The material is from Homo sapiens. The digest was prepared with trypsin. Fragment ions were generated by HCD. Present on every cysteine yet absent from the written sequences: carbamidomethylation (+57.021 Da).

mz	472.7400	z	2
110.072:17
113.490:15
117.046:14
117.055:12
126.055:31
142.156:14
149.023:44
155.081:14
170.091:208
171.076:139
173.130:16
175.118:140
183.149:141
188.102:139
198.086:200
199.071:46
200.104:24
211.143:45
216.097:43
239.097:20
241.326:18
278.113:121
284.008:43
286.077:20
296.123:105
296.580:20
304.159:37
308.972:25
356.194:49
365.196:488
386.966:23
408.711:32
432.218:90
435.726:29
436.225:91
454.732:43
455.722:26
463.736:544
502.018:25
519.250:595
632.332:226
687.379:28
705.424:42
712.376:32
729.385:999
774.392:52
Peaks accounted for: y1 = 175.12, PL-CO internal = 183.15, a2 = 188.10, b2-H2O = 198.09, b2-NH3 = 199.07, PL internal = 211.14, b2 = 216.10, b3-NH3 = 296.12, y2 = 304.16, y6-H2O++ = 356.19, y6++ = 365.20, y7++ = 408.71, y3 = 432.22, prec-H2O++ = 463.74, y4 = 519.25, y5 = 632.33, y6 = 729.39
Best match: QSPLSQER (confident)
Modifications: none; Elemental formula: C38H65N13O15; Precursor error: -7.3 ppm; From protein: NFAT activation molecule 1 (NFAM1, Q8NET5); Position in protein: 246-253; Measured neutral mass: 943.465 Da